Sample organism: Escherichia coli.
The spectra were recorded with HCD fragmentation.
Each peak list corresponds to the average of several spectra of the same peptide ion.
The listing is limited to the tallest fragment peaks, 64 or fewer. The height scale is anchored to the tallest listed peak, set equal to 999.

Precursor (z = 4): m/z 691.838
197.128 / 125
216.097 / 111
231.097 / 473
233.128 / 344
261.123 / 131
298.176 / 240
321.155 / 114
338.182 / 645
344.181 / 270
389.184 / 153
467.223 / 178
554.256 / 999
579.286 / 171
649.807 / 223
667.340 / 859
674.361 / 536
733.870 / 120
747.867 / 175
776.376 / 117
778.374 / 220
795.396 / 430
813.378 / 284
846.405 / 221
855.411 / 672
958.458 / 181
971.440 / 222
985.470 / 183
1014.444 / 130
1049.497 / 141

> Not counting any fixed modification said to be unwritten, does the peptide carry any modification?
No modifications to list.

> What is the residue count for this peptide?
It has 23 residues.

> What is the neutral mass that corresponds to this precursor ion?
2763.323 Da, which is the difference m/z − 1.00728 multiplied by 4.

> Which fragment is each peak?
197.128 = int(PV) | 216.097 = int(GTG) | 233.128 = int(PY-CO) | 261.123 = int(PY) | 321.155 = y2-NH3 | 338.182 = y2 | 389.184 = int(PYQ) | 467.223 = y3 | 554.256 = y4 | 649.807 = b10²⁺ | 667.340 = y5 | 733.870 = y13²⁺ | 747.867 = b12²⁺ | 776.376 = b13²⁺ | 778.374 = y6-NH3 | 795.396 = y6 | 846.405 = b15-H2O²⁺ | 855.411 = b15²⁺ | 958.458 = y7 | 985.470 = b17²⁺ | 1014.444 = b8 | 1049.497 = b18²⁺

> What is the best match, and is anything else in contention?
EDRQEQLDRQPVGTGPYQLSEYR
Confidence in the match: firm

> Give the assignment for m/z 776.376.
For m/z 776.376, the assignment is b13²⁺: the first 13 residues (EDRQEQLDRQPVG), charge 2+.

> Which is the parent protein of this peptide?
Probable ABC transporter periplasmic-binding protein SapA (sapA, Q47622), residues 202 to 224.

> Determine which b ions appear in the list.
b8, b10, b12, b13, b15, b17 and b18.

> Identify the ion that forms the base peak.
m/z 554.256 is identified as y4, representing the last 4 residues (SEYR), charge 1+.